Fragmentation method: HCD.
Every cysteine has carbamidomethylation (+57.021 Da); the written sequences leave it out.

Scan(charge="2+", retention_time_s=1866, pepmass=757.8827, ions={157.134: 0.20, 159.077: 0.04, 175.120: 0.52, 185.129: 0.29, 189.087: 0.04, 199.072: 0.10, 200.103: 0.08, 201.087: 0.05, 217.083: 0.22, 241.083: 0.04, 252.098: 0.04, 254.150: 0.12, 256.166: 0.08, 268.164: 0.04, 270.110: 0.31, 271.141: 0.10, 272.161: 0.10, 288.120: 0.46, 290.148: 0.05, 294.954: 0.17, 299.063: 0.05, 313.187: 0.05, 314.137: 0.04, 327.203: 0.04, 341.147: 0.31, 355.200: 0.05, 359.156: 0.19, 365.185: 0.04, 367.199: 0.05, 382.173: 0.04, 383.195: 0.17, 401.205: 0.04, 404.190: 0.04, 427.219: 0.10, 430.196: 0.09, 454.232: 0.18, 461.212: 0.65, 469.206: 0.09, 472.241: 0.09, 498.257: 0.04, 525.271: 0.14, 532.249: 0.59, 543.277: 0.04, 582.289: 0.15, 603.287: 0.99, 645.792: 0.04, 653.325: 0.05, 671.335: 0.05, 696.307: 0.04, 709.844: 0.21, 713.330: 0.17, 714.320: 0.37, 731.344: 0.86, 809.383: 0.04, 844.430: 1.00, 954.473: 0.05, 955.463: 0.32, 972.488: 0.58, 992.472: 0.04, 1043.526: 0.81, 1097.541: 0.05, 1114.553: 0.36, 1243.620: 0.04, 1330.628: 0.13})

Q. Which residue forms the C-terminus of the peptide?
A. Arginine, i.e. R.

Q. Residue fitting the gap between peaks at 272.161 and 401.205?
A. The residue mass of glutamate (E) is 129.043, which matches the gap of 129.044.

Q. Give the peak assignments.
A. a2 (157.134), int(AS) (159.077), y1 (175.120), b2 (185.129), int(SE-CO) (189.087), int(SE-H2O) (199.072), int(AQ) (200.103), int(EA) (201.087), int(SE) (217.083), b3-H2O (254.150), int(ASE-H2O) (270.110), int(AAQ) (271.141), b3 (272.161), int(ASE) (288.120), y2 (290.148), int(AQL) (313.187), int(ASEA) (359.156), b4-H2O (383.195), b4 (401.205), y3 (404.190), b5-H2O (454.232), y4 (461.212), b5 (472.241), b6-H2O (525.271), y5 (532.249), b6 (543.277), y6 (603.287), b7-H2O (653.325), b7 (671.335), y7-H2O (713.330), y7-NH3 (714.320), y7 (731.344), y8 (844.430), y9-H2O (954.473), y9-NH3 (955.463), y9 (972.488), y10 (1043.526), y11-NH3 (1097.541), y11 (1114.553), y13 (1330.628)

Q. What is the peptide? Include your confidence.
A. LASEAAQLQAAGNDR (0.99)

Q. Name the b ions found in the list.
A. b2, b3, b4, b5, b6 and b7.

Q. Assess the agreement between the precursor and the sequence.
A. Taking 757.8815 as the calculated m/z, the error equals +1.6 ppm.